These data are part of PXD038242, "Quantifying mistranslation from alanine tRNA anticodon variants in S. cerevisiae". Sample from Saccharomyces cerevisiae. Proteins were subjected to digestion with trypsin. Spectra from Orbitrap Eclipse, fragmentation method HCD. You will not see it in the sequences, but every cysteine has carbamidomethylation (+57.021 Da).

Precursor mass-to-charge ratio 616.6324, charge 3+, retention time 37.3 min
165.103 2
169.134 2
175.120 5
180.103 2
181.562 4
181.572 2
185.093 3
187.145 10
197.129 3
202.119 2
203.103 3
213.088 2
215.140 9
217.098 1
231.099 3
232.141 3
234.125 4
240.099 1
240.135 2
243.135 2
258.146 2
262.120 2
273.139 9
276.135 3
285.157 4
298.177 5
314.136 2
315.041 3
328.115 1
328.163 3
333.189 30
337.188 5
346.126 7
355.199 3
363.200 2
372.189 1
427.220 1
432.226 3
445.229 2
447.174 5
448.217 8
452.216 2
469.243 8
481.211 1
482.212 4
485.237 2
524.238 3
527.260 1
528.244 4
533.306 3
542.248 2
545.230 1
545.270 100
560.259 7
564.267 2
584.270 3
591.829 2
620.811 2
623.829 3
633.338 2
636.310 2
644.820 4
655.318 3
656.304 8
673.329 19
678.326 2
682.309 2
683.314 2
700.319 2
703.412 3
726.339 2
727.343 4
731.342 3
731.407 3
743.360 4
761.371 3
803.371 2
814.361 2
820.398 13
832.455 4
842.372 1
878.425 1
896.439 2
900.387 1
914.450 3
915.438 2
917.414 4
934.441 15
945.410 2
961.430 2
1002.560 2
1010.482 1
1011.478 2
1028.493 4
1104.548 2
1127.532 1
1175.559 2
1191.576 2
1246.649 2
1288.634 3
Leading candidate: ITTEDPSK[Acetyl]NFQPDTGR (confident)
Formula: C78H122N22O30 | Bonds covered: 13 of 15 | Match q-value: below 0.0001 | Protein: Pyruvate carboxylase 2 (PYC2, P32327) | Residues: 363-378 | Taxon: Saccharomyces cerevisiae | Measured neutral mass: 1846.875 Da | Order not fixed by the main ion series: I1-T2, T3-E4
Peak identities:
| m/z | ion |
|---|---|
| 545.270 | y5 |
| 333.189 | y3 |
| 673.329 | y6 |
| 934.441 | y8 |
| 820.398 | y7 |
| 187.145 | a2 |
| 215.140 | b2 |
| 273.139 | y5++ |
| 469.243 | internal PSK[Acetyl]N |
| 448.217 | y4 |
| 656.304 | y6-NH3 |
| 560.259 | b5 |
| 346.126 | internal TED |
| 337.188 | internal PSK[Acetyl]-H2O |
| 298.177 | b3-H2O |
| 175.120 | y1 |
| 447.174 | internal TTED |
| 1028.493 | b9 |
| 528.244 | y5-NH3 |
| 644.820 | y11++ |
| 917.414 | y8-NH3 |
| 234.125 | internal NF-CO |
| 285.157 | internal K[Acetyl]N |
| 197.129 | b2-H2O |
| 276.135 | internal FQ |
| 185.093 | internal PS |
| 914.450 | b8 |
| 655.318 | y6-H2O |
| 232.141 | y2 |
| 328.163 | y6-H2O++ |
| 355.199 | internal PSK[Acetyl] |
| 203.103 | internal TT |
| 231.099 | internal TE |
| 432.226 | internal K[Acetyl]NF |
| 1288.634 | y11 |
| 240.135 | internal SK[Acetyl]-H2O |
| 314.136 | internal PDT |
| 262.120 | internal NF |
| 726.339 | b7-H2O |
| 542.248 | b5-H2O |
| 213.088 | internal DP |
| 1175.559 | b10 |
| 896.439 | b8-H2O |
| 1191.576 | y10 |
| 1104.548 | y9 |
| 445.229 | b4 |
| 636.310 | y11-NH3++ |
| 803.371 | y7-NH3 |
| 258.146 | internal SK[Acetyl] |
| 1011.478 | b9-H2O M+1 |
| 527.260 | y5-H2O |
| 372.189 | internal SK[Acetyl]N |
| 427.220 | b4-H2O |
| 1010.482 | b9-H2O |
| 328.115 | internal TED-H2O |